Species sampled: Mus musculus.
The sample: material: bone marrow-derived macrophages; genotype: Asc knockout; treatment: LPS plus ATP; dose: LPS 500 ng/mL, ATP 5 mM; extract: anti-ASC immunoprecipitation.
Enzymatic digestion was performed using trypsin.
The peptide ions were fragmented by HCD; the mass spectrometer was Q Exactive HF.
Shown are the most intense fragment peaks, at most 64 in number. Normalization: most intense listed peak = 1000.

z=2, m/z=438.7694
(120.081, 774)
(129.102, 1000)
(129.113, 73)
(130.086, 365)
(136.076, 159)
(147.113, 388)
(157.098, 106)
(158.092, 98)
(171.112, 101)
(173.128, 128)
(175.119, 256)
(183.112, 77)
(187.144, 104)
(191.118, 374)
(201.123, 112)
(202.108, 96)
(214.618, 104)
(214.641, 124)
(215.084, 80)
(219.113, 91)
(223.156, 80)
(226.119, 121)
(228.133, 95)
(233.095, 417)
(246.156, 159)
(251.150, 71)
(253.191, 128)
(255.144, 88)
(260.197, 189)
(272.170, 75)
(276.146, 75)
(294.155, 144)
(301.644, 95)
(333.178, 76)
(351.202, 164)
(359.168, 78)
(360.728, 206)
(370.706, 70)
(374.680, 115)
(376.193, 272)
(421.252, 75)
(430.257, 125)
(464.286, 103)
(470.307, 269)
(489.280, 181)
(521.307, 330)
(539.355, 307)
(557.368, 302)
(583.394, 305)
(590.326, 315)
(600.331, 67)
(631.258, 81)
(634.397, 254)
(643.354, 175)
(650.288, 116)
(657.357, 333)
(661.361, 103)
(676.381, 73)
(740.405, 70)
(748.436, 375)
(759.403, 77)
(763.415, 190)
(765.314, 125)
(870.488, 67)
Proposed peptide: KNIGLGFK [firm]
Elemental formula: C41H69N11O10; Precursor error: +1.5 ppm; Matched intensity: 35%; Bond coverage: 6 of 7; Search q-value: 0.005; Order not fixed by the main ion series: G6-F7
Peak identities:
ion	m/z
y1	147.113
y3	351.202
y4	464.286
y5	521.307
y6	634.397
y7	748.436
y1-H2O	129.102
y1-NH3	130.086
b2-NH3	226.119
precursor-NH3²⁺	430.257
internal GLG	228.133
imm. F	120.081